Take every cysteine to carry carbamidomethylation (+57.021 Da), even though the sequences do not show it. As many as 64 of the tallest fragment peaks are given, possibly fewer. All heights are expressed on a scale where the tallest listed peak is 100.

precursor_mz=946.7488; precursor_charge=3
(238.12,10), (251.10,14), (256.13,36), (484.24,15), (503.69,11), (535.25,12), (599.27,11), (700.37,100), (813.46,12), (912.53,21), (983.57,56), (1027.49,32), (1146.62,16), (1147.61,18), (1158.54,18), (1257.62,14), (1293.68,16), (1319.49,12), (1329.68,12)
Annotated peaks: y5 (535.25), y11 (1319.49), b9 (1027.49), b10 +M (1158.54), b11 +V (1257.62)
Suggested sequence: ELGELRDVDMVVYDEDFDYDDASK, 0.60
Observed mass: 2837.225 Da

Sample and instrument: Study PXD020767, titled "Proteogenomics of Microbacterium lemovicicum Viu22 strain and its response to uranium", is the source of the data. Sampled organism(s): Microbacterium sp. LEw-1055. Conditions of this sample: strain: Viu22. Proteins were digested with trypsin. What were the spectra measured on? Q Exactive HF.